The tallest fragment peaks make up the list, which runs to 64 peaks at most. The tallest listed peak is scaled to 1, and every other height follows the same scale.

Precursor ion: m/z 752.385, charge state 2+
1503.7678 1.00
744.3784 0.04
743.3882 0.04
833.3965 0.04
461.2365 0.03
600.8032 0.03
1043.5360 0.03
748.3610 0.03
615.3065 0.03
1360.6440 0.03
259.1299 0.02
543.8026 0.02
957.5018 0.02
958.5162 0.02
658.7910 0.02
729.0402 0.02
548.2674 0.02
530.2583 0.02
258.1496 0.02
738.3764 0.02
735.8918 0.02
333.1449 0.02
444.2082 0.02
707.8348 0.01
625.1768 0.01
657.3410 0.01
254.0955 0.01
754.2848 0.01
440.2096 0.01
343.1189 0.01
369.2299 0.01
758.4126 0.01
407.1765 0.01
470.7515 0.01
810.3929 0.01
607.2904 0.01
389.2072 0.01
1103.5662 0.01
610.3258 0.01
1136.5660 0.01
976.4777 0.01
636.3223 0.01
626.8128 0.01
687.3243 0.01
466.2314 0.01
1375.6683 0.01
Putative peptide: KSSTGSPTSPLNAEK
Probability: 90%
Mods: none; Formula: C62H106N18O25; Calculated mass: 1502.7577 Da; Matched intensity: 68%; Bond coverage: 6 of 14; Source protein: Myosin light chain kinase, smooth muscle (MYLK, Q15746); Position in protein: 1771-1785; Organism: Homo sapiens; Precursor neutral mass: 1502.755 Da; Residues the ladder does not order: S2-G5, P7-T8, P10-L11, N12-K15
Ion assignments:
| m/z | ion |
|---|---|
| 259.13 | y2-NH3 |
| 444.21 | b5-NH3 |
| 461.24 | b5 |
| 530.26 | b6-H2O |
| 548.27 | b6 |
| 743.39 | precursor-H2O 2+ |
| 758.41 | y7 |
| 833.40 | b9 |
| 1043.54 | b11 |
| 1375.67 | y14 |
| 1503.77 | precursor |

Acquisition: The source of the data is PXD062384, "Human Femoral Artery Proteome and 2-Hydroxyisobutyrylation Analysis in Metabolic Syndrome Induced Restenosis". The sample is from Homo sapiens. enzyme=trypsin. Data were collected on timsTOF Pro. Note that fragments of known charge are reported as if singly charged.